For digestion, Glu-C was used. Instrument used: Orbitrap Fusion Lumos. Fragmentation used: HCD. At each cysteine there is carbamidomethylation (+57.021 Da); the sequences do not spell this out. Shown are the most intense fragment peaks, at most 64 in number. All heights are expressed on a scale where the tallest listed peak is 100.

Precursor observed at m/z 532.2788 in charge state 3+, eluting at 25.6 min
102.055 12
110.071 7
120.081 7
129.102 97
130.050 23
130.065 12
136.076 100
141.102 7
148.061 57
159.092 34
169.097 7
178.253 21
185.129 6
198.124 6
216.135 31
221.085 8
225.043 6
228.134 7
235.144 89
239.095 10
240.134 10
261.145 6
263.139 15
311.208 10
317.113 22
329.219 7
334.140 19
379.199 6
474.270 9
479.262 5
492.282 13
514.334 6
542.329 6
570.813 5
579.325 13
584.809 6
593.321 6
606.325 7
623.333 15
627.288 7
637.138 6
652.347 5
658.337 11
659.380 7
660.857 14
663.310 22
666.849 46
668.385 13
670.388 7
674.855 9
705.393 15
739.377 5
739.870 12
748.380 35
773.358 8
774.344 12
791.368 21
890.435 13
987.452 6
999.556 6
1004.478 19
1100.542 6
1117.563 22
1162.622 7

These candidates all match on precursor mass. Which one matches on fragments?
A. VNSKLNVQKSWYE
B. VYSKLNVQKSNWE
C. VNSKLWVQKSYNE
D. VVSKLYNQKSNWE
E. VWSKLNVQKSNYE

Select B (VYSKLNVQKSNWE).

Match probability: 99%
Explained peaks: 148.061: y1, 334.140: y2, 663.310: y5, 791.368: y6, 890.435: y7, 1004.478: y8, 1117.563: y9, 623.333: y10^2, 666.849: y11^2, 748.380: y12^2, 263.139: b2, 705.393: b6, 130.050: y1-18, 773.358: y6-18, 774.344: y6-17, 987.452: y8-17, 1100.542: y9-17, 658.337: y11-17^2, 739.377: y12-18^2, 739.870: y12-17^2, 235.144: a2, 198.124: int(SK-18), 216.135: int(SK), 228.134: int(LN), 311.208: int(SKL-18), 329.219: int(SKL), 379.199: int(YSK), 492.282: int(YSKL), 102.055: immonium E, 136.076: immonium Y, 159.092: immonium W